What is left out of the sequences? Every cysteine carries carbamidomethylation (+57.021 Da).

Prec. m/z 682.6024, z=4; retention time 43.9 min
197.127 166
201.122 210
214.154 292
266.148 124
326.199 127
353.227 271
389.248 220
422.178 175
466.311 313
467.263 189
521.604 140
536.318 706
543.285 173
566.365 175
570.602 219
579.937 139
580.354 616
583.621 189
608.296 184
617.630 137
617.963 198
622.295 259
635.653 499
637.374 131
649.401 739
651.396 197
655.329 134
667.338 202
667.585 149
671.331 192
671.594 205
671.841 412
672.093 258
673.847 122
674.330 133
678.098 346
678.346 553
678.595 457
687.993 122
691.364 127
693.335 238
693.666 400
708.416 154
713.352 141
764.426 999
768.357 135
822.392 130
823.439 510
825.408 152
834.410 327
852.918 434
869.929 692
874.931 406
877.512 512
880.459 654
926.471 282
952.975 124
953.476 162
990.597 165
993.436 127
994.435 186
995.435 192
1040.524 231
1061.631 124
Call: RPVINAGDGVGEHPTQALLDIFTIR, carrying a calcium ion in place of two protons (+37.947 Da) at an undetermined site - probable, 90%
From protein: Multifunctional protein CAD (CAD, P27708)
Position in protein: 2040-2064
Taxon: Homo sapiens
Measured neutral mass: 2726.380 Da
Fragment matches:
| m/z | ion |
|---|---|
| 389.248 | y3 |
| 536.318 | y4 |
| 649.401 | y5 |
| 764.426 | y6 |
| 877.512 | y7 |
| 990.597 | y8 |
| 1061.631 | y9 |
| 874.931 | y15^2 |
| 583.621 | y15^3 |
| 952.975 | y17^2 |
| 635.653 | y17^3 |
| 825.408 | y23^3 |
| 353.227 | b3 |
| 466.311 | b4 |
| 580.354 | b5 |
| 651.396 | b6 |
| 326.199 | b6^2 |
| 708.416 | b7 |
| 823.439 | b8 |
| 880.459 | b9 |
| 579.937 | b17^3 |
| 617.630 | b18^3 |
| 655.329 | b19^3 |
| 693.666 | b20^3 |
| 678.098 | parent-18^4 |
| 678.346 | parent-17^4 |
| 197.127 | internal PV |
| 617.963 | b18^3+i |
| 678.595 | parent-17^4+i |
| 953.476 | y17^2+i |

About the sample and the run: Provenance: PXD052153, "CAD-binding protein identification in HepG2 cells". Taxonomy: Homo sapiens. Experimental condition: strain: HepG2; material: cell lysate; genotype: stable expression of FLAG-tagged CAD; treatment: pull-down with bait FLAG-CAD; extract: anti-FLAG M2 affinity purification, on-bead tryptic digest. For digestion, trypsin was used. Setup: Q Exactive, HCD.